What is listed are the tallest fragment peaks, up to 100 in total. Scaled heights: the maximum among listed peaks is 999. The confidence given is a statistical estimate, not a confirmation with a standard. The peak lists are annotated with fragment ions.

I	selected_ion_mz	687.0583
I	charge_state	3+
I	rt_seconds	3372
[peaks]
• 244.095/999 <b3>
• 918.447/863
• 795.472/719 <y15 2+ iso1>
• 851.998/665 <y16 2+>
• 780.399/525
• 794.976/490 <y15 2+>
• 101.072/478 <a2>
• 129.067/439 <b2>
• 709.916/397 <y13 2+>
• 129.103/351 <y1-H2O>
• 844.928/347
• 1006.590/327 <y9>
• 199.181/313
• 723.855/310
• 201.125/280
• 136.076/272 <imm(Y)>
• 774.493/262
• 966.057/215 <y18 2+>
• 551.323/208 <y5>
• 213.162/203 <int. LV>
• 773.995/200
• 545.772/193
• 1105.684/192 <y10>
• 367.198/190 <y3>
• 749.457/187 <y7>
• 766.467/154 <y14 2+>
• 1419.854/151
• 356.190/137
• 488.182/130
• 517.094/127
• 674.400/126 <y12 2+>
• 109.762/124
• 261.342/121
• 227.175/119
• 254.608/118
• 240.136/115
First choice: GADLNGLAELVEKVVALGYK
Assignment confidence: 99%
Modified residues: none; Calculated mass: 2058.1361 Da; Precursor mass error: +8.2 ppm; Share of listed intensity explained: 60%; Bonds covered: 12 of 19; Residues whose order the peaks leave open: G1-A2, E9-L10, E12-K13, A16-L17, G18-K20

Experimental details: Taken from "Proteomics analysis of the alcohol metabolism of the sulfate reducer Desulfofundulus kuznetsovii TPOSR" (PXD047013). Sampled organism(s): Desulfofundulus sp. TPOSR. Experimental condition: strain: TPOSR (DSM 110707); genome: GCF_011393055.1; material: cells; treatment: lactate (20 mM) as electron donor; time: mid-exponential phase. Proteins were cut into peptides with trypsin. MS2 spectra: HCD, acquired on Orbitrap Exploris 480.